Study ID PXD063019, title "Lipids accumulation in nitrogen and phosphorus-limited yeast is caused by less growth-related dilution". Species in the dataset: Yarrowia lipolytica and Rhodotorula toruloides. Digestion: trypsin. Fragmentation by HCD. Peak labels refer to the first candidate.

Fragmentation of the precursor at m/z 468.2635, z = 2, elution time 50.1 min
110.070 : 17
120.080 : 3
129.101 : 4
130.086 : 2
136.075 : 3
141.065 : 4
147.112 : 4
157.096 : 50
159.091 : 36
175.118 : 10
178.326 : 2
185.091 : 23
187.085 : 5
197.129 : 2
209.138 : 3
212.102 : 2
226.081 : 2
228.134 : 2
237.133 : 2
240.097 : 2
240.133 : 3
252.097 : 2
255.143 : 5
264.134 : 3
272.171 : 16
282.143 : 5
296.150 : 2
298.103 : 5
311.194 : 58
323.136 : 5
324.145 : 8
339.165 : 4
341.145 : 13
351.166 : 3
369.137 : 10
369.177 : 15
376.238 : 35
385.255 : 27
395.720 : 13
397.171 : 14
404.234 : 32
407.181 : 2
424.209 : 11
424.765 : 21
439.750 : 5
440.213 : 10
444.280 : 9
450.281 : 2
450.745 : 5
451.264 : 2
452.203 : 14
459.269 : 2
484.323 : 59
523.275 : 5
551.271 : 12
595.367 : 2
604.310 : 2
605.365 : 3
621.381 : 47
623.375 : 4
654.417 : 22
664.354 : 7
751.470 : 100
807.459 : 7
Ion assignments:
- y_1 +R, 175.118
- y_2 +P, 272.171
- y_3 +L, 385.255
- y_4 +V, 484.323
- y_5 +H, 621.381
- y_5²⁺, 311.194
- y_6 +W, 807.459
- y_6²⁺, 404.234
- y_7²⁺ +A, 439.750
- b_4, 452.203
- b_5 +V, 551.271
- b_6 +L, 664.354
- y_2-NH3, 255.143
- y_6-NH3²⁺, 395.720
- a_4, 424.209
- a_5, 523.275
- int(HV-CO), 209.138
- int(HV), 237.133
- int(WH-CO), 296.150
- int(WH), 324.145
- imm H, 110.070
- imm W, 159.091
Potential peptides:
#1 GAWHVLPR (firm)
PTMs: none | Precursor mass error: -1.4 ppm | Observed mass: 934.512 Da | Order taken from the database: none